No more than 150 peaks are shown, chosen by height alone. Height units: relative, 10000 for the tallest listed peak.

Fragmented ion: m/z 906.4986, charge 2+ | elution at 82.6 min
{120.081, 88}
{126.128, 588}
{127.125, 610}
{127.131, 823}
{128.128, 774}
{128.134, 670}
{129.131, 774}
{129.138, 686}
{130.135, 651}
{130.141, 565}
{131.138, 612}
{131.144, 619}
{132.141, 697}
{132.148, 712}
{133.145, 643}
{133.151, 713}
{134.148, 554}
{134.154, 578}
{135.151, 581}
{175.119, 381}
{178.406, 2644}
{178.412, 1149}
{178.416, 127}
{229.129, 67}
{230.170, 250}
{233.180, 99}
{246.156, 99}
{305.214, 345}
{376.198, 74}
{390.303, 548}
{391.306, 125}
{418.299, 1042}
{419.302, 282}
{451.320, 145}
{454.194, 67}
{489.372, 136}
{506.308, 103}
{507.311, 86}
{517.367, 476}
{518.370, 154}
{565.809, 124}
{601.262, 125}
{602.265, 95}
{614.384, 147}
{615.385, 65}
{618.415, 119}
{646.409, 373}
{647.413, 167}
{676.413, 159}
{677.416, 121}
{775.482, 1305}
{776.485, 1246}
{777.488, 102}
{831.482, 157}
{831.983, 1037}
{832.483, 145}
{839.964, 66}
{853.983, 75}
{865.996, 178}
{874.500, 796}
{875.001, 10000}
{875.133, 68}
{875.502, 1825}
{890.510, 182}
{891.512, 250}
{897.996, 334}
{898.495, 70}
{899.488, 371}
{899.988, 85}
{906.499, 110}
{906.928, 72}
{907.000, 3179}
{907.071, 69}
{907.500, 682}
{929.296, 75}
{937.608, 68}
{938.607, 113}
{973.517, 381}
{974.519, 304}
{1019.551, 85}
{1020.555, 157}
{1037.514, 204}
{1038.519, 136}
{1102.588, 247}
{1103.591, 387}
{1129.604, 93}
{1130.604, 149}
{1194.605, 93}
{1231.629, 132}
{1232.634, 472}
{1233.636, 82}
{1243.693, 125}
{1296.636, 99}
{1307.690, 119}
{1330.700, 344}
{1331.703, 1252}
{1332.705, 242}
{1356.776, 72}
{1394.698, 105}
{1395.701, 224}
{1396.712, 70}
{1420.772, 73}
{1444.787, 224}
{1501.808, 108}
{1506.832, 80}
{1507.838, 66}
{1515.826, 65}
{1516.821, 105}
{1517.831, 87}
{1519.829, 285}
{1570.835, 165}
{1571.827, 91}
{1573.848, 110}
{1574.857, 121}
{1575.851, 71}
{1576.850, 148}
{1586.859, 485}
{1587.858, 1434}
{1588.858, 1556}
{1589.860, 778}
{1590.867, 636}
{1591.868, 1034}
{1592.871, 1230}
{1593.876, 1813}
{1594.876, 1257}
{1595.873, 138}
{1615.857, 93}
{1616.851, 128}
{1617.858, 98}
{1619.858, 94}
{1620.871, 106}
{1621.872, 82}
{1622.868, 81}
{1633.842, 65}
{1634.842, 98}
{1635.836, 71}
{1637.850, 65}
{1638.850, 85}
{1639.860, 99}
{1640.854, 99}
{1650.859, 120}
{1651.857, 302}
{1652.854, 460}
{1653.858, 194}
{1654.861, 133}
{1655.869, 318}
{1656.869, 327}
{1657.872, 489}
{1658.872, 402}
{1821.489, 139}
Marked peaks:
immonium F 120.081
reporter ion 126.128
reporter ion 127.125
reporter ion 127.131
reporter ion 128.128
reporter ion 128.134
reporter ion 129.131
reporter ion 129.138
reporter ion 130.135
reporter ion 130.141
reporter ion 131.138
reporter ion 131.144
reporter ion 132.141
reporter ion 132.148
reporter ion 133.145
reporter ion 133.151
reporter ion 134.148
reporter ion 134.154
reporter ion 135.151
y1+ 175.119
y2-NH3+ 229.129
y2+ 246.156
tag ion 305.214
y3-NH3+ 376.198
a1+ 390.303
a1+ iso1 391.306
b1+ 418.299
b1+ iso1 419.302
a2+ 489.372
y4+ 506.308
b2+ 517.367
b2+ iso1 518.370
a3+ 618.415
b3+ 646.409
b3+ iso1 647.413
y6+ 676.413
y6+ iso1 677.416
y7+ 775.482
y7+ iso1 776.485
y7+ iso2 777.488
p-CH4SO++ 874.500
y8+ 890.510
p++ 906.499
b6-CH4SO+ 973.517
b6-CH4SO+ iso1 974.519
y9+ 1019.551
b6+ 1037.514
b6+ iso1 1038.519
y10-CH4SO+ 1102.588
b8-CH4SO+ 1129.604
y11-CH4SO+ 1231.629
y12-CH4SO+ 1330.700
y12+ 1394.698
b12-H2O+ 1619.858
b12-H2O+ iso1 1620.871
b12-H2O+ iso2 1621.872
b12-H2O+ iso3 1622.868
Best hit: [+304.2071]-IVEM[+15.9949]EDVGLLFAR
Confidence: probable
Alternative assignments: none close
Elemental formula: C75[13C]7H135N17[15N]2O24S
Calculated monoisotopic mass: 1810.9824 Da
Precursor error: +0.2 ppm
Intensity explained: 34%
Backbone bonds with an ion: 10 of 12
From protein: Neutral amino acid transporter B(0) (SLC1A5, Q15758)
Protein positions: 289-301
Neutral mass: 1810.983 Da

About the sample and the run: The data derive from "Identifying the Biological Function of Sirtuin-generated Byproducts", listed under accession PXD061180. Taxon: Homo sapiens. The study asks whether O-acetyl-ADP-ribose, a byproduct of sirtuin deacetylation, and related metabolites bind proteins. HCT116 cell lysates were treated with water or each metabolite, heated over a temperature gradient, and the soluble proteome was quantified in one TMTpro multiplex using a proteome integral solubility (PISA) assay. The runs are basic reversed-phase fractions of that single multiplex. Sample details: strain: HCT116; material: cell lysate; extract: soluble fraction after 48-58 °C heat gradient; multiplexed treatments: water control, O-acetyl-ADP-ribose, ADP-ribose, nicotinamide, NAD, AMP (1 mM each). enzyme=trypsin. The fragmentation method was HCD, and the measurements were made on Orbitrap Fusion Lumos.